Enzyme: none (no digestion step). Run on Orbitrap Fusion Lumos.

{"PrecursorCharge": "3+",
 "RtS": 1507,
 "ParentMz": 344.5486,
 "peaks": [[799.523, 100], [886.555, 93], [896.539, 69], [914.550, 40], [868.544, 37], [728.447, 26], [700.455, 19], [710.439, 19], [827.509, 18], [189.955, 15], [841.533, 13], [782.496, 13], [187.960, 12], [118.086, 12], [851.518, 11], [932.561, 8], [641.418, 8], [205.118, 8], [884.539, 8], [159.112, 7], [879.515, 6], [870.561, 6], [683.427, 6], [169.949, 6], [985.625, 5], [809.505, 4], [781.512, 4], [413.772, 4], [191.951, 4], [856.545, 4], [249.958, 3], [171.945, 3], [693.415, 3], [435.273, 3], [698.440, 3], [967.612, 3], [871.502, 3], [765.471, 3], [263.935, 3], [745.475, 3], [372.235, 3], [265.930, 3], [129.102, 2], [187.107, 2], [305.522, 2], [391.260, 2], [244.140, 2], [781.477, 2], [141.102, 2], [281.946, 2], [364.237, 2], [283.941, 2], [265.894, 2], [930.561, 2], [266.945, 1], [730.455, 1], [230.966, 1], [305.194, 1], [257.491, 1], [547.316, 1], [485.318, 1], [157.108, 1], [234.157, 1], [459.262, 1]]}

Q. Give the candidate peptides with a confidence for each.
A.
#1 RSKLRSVSV | 99%

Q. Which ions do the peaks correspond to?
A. y1 118.086, y2-H2O 187.107, y2 205.118, b4-H2O^2 234.157, b2 244.140, b3 372.235, b4 485.318, y5 547.316, b5 641.418, a6 700.455, b6-H2O 710.439, b6 728.447, a7 799.523, b7-H2O 809.505, b7 827.509, a8 886.555, b8-H2O 896.539, b8 914.550

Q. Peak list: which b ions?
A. b2, b3, b4, b5, b6, b7 and b8.

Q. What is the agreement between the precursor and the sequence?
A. The error is -0.7 ppm relative to the theoretical m/z of 344.5489.

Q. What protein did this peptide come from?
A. Sorting nexin-5 (SNX5, Q9Y5X3), residues 15 to 23.